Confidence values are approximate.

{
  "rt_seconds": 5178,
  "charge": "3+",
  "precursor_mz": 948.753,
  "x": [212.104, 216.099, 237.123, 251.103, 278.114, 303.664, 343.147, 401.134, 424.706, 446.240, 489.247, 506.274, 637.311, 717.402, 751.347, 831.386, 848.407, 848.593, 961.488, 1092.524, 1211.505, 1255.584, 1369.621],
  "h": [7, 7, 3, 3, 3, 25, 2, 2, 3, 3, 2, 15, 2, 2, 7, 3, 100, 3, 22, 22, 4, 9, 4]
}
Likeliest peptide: TNSDFSGNKMETYNYMLPNMPYAR
How sure: 90%
Runners-up: -
Explained intensity: 84%
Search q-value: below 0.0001
Source protein: serine-type D-Ala-D-Ala carboxypeptidase (pbp3, A0AAX1K1I9)
Protein positions: 209-232
Species: Streptococcus mutans
Observed mass: 2843.237 Da
Order not fixed by the main ion series: T1-N2, S3-E11, T12-Y13, P21-R24
Fragment matches: 212.104 int PN, 216.099 b2, 278.114 int YN, 401.134 b4-NH3, 424.706 y7++, 489.247 y4-NH3, 506.274 y4, 637.311 y5, 751.347 y6, 831.386 y7-NH3, 848.407 y7, 961.488 y8, 1092.524 y9, 1211.505 b11, 1255.584 y10, 1369.621 y11

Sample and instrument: Source species: Streptococcus mutans serotype C. Experimental condition: material: cytoplasmic membrane; medium: Terleckyj defined medium; genotype: wild type. Digest: trypsin. What were the spectra measured on? Q Exactive HF.